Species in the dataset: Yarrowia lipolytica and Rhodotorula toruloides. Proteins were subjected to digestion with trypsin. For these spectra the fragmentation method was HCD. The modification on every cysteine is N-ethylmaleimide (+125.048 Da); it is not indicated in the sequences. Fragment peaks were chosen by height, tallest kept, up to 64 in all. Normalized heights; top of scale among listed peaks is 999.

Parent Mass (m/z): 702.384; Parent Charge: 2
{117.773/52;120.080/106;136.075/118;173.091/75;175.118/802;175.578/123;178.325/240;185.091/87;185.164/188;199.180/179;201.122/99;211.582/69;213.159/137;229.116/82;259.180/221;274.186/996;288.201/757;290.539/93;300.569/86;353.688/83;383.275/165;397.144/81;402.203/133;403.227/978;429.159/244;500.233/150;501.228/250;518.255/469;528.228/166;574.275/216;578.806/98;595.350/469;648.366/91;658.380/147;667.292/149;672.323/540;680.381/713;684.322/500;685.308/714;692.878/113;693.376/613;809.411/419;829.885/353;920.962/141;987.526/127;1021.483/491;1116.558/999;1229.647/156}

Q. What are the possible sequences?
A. LIRPDQTYEIR
ID confidence: secure, 99%

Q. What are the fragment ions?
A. 175.12 [y1]; 288.20 [y2]; 809.41 [y6]; 1021.48 [y8]; 383.28 [b3]; 595.35 [b5]; 987.53 [b8]; 1116.56 [b9]; 1229.65 [b10]; 199.18 [a2]; 693.38 [precursor-H2O^2]; 136.08 [immonium Y]

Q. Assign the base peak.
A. The peak at m/z 1116.558 is b9: the first 9 residues (LIRPDQTYE), charge 1+.

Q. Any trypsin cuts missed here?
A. No missed cleavages.

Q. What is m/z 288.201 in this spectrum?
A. The peak at m/z 288.201 comes from y2, that is, the last 2 residues (IR), charge 1+.